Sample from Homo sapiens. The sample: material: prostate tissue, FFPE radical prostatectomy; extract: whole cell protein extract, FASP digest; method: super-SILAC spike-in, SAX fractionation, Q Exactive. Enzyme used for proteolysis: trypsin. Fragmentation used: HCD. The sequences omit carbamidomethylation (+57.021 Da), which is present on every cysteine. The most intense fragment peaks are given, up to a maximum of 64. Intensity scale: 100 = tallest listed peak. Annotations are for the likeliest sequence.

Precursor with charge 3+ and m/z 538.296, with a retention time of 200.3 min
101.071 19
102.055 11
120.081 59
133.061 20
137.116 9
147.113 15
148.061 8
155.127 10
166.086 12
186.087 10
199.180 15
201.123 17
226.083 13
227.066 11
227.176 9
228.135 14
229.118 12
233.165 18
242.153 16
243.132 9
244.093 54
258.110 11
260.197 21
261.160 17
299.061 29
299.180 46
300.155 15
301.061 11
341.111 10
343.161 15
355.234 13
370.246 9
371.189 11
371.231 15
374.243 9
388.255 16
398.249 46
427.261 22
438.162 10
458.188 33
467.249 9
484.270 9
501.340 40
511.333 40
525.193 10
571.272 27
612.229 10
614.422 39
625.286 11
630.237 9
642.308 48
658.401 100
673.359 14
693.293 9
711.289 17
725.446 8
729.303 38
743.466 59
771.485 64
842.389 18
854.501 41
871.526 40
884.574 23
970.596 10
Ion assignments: y1 (147.113); y2 (260.197); y3 (388.255); y4 (501.340); y5 (614.422); y6 (743.466); y7 (871.526); y8 (970.596); b2 (244.093); b3 (343.161); b4 (458.188); b5 (571.272); b6 (642.308); y3-H2O (370.246); y3-NH3 (371.231); y7-NH3 (854.501); y7-H2O²⁺ (427.261); b2-H2O (226.083); b2-NH3 (227.066); b6-NH3 (625.286); internal-DIA (300.155); internal-LLQ (355.234); internal-QEL (371.189); imm. Q (101.071); imm. E (102.055)
Peptide call: DQVDIAVQELLQLK as its M+1 isotope
Certainty: high, 90%
Molecular formula: C71H122N18O24
Calculated monoisotopic mass: 1610.8879 Da
Protein match: Bifunctional glutamate/proline--tRNA ligase (EPRS1, P07814)
Residues: 926-939
Taxon: Homo sapiens
Neutral mass: 1611.866 Da (M+1 peak)